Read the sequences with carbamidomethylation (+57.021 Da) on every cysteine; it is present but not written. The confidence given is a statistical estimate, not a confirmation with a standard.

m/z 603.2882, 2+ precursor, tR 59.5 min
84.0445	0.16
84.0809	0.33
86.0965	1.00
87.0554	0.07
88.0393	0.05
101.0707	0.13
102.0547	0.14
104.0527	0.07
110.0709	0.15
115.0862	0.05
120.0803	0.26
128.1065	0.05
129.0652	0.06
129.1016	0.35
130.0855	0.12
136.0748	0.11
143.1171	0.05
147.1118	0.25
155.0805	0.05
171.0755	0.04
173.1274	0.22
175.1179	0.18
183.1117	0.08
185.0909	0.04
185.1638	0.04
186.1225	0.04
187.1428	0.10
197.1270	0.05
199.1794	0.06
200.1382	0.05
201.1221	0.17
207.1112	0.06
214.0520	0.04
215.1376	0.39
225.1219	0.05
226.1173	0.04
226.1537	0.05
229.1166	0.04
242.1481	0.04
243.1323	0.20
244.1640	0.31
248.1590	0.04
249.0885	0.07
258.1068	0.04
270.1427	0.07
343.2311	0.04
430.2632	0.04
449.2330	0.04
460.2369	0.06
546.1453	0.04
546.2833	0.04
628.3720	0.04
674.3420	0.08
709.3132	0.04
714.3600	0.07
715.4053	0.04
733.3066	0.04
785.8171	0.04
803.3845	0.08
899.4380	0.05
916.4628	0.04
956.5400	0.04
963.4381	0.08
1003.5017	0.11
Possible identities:
1. LEGDM[Oxidation]DVSVPK (99%)
PTMs: oxidation on M5
Formula: C50H84N12O20S
Calculated monoisotopic mass: 1204.5646 Da
Intensity explained: 53%
Bond coverage: 5 of 10
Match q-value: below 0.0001
Measured neutral mass: 1204.562 Da
Residues whose order the peaks leave open: L1-E2, G3-V7
Peak labels:
ion	m/z
y1	147.1118
y2	244.1640
y3	343.2311
y4	430.2632
y9	963.4381
b2	243.1323
y1-18	129.1016
y1-17	130.0855
y2-18	226.1537
y9-64	899.4380
b2-18	225.1219
a2	215.1376
Imm-E-18	84.0445
Imm-K-17	84.0809
Imm-L/I	86.0965
Imm-D	88.0393
Imm-E	102.0547
Imm-M	104.0527

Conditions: Sample species: Sparus aurata. Sample conditions: material: skin mucus; treatment: hypoxia. The sample was digested using trypsin. Instrument: Q Exactive.